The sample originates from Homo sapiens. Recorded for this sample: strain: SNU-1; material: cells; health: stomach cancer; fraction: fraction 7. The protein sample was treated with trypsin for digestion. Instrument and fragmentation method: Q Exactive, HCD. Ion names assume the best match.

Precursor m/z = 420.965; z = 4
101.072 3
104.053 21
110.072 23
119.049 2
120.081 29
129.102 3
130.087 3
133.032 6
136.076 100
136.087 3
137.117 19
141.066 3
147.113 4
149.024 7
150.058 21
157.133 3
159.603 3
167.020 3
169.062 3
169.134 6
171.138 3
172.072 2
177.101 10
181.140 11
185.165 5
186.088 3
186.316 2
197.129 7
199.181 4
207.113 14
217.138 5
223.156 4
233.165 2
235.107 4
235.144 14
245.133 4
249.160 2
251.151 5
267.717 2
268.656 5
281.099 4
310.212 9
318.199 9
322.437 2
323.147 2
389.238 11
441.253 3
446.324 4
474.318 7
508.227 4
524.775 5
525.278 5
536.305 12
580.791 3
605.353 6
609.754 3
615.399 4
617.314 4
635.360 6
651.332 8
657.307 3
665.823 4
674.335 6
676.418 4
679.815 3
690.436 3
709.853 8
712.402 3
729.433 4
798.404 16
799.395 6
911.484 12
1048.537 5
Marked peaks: 181.140 y1+ +R(+6); 318.199 y2+ +H; 159.603 y2++; 389.238 y3+ +A; 536.305 y4+ +F; 268.656 y4++; 651.332 y5+ +D; 798.404 y6+ +F; 911.484 y7+ +L; 1048.537 y8+ +H; 524.775 y8++; 617.314 y10++ +GQ; 674.335 y11++ +N; 709.853 y12++ +A; 665.823 y11-NH3++; 245.133 b2-H2O+; 235.144 a2+; 172.072 NG internal; 186.088 AN internal; 207.113 YA-CO internal; 223.156 HL-CO internal; 235.107 YA internal; 251.151 HL internal; 323.147 GQH internal; 101.072 imm(Q); 110.072 imm(H); 120.081 imm(F); 136.076 imm(Y); 525.278 y8++ isotope
Candidates: {"VYANGQHLFDFAHR(+6)": "99%"}
Chemical formula: C71[13C]6H107N23O20
Monoisotopic mass: 1679.8264 Da
Matched intensity: 59%
Bond coverage: 11 of 13
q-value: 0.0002
Protein match: Galectin-4 (LGALS4, P56470)
Location: 287-300